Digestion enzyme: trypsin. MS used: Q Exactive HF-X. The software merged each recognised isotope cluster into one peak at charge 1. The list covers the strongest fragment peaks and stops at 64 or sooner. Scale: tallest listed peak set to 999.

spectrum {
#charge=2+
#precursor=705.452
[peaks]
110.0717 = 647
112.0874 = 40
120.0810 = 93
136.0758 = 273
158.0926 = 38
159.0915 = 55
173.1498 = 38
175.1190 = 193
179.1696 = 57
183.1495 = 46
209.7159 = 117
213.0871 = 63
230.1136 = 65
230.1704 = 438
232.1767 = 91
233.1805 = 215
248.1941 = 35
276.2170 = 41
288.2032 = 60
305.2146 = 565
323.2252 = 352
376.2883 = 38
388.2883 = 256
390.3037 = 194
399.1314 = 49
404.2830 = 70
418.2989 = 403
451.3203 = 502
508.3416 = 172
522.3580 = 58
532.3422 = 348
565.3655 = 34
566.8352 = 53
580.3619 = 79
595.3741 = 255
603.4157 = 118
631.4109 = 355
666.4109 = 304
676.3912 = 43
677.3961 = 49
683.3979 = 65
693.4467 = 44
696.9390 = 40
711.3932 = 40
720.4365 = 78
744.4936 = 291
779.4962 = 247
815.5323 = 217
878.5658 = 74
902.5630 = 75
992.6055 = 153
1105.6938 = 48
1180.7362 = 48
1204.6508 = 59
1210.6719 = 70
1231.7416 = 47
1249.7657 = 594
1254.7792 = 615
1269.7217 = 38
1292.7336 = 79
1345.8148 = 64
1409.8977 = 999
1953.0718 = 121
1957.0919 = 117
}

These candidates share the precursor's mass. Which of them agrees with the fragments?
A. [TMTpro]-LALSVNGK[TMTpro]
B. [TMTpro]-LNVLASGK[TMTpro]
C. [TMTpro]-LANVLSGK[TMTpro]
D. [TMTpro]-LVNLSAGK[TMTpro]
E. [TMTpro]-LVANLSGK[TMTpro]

[TMTpro]-LNVLASGK[TMTpro], option B. Matched b and y ions stand at 5 for A, 13 for B, 7 for C, 9 for D and 7 for E.

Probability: 99%
Fragment ions: y(1) (451.3203), y(2) (508.3416), y(3) (595.3741), y(4) (666.4109), y(5) (779.4962), y(6) (878.5658), y(7) (992.6055), b(1) (418.2989), b(2) (532.3422), b(3) (631.4109), b(4) (744.4936), b(5) (815.5323), b(6) (902.5630), a(1) (390.3037), a(3) (603.4157), precursor-NH3^2 (696.9390), precursor (1409.8977), cleaved tag (305.2146)